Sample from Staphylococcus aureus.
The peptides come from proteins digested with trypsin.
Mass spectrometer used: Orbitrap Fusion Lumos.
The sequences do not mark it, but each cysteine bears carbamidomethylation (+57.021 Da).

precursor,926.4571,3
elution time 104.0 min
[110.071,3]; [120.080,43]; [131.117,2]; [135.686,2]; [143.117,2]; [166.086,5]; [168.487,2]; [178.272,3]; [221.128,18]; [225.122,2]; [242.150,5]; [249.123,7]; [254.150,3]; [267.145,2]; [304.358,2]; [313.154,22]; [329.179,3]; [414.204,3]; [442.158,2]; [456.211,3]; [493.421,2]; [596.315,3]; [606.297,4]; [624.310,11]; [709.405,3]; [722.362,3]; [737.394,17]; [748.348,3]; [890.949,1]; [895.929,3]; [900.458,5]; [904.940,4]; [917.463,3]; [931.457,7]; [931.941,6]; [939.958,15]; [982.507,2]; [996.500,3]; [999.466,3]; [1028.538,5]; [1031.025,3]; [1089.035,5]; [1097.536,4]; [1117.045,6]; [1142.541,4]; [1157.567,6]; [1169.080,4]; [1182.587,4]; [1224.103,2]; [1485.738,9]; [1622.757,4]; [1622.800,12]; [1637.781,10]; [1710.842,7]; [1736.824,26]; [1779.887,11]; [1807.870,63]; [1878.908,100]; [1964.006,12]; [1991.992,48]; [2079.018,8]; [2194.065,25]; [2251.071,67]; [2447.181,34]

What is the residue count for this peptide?
Peptide length = 26 residues.

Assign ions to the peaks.
166.086 (y1+ +F), 313.154 (y2+ +F), 414.204 (y3+ +T), 242.150 (b2+ +LQ), 329.179 (b3+ +S), 624.310 (b6+ +ASH), 737.394 (b7+ +I), 900.458 (b8+ +Y), 1157.567 (b10+ +QE), 1485.738 (b14+), 1622.800 (b15+ +H), 1736.824 (b16+ +N), 1807.870 (b17+ +A), 1878.908 (b18+ +A), 939.958 (b18++), 1991.992 (b19+ +I), 996.500 (b19++), 2079.018 (b20+ +S), 2194.065 (b21+ +D), 1097.536 (b21++), 2251.071 (b22+ +G), 1182.587 (b23++ +L), 225.122 (b2-NH3+), 606.297 (b6-H2O+), 895.929 (b17-NH3++), 1117.045 (b22-H2O++), 2447.181 (b24-H2O+), 1224.103 (b24-H2O++), 596.315 (a6+), 1779.887 (a17+), 1964.006 (a19+), 221.128 (int TF-CO), 249.123 (int TF), 110.071 (immonium H), 120.080 (immonium F)

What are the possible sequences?
1. LQSASHIYQETGGLHNAAISDGLTFF [0.99]